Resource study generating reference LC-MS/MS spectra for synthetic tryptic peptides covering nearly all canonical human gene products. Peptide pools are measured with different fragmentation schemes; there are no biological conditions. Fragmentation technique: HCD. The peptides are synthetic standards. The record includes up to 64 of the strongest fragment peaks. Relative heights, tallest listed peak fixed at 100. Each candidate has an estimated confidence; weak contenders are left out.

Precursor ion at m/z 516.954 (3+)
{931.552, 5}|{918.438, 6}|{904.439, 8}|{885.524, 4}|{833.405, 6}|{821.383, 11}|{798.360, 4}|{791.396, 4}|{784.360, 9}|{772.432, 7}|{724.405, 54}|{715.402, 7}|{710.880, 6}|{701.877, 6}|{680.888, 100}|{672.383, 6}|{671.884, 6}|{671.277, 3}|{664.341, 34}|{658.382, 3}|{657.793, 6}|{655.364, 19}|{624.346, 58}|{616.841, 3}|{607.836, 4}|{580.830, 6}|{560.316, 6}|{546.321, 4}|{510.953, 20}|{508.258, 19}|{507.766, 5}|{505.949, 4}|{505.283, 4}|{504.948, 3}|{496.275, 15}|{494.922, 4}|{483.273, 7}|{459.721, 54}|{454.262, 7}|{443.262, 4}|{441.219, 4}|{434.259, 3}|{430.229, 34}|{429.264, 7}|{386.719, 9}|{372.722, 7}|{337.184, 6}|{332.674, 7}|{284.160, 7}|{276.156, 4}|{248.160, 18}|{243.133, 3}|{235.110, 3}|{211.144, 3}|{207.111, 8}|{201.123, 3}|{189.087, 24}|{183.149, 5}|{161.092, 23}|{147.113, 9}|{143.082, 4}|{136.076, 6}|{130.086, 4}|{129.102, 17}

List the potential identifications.
TSLSQRVLPHPGEK
Confidence: 0.99

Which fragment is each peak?
680.888,y12²⁺
624.346,y11²⁺
724.405,y13²⁺
430.229,y4
664.341,y6
189.087,b2
161.092,a2
510.953,precursor-H2O³⁺
129.102,y1-H2O
147.113,y1
386.719,b7²⁺
332.674,y6²⁺
772.432,b7
454.262,y12³⁺
284.160,b3-H2O
483.273,b9-NH3²⁺
715.402,y13-H2O²⁺
672.383,y12-H2O²⁺ iso1
580.830,y10²⁺
560.316,b10²⁺
671.884,y12-H2O²⁺
701.877,b13²⁺
337.184,b6²⁺
183.149,internal LP-CO
443.262,b8²⁺
885.524,b8
276.156,y2
130.086,y1-NH3
201.123,internal SL
211.144,internal LP
434.259,b8-H2O²⁺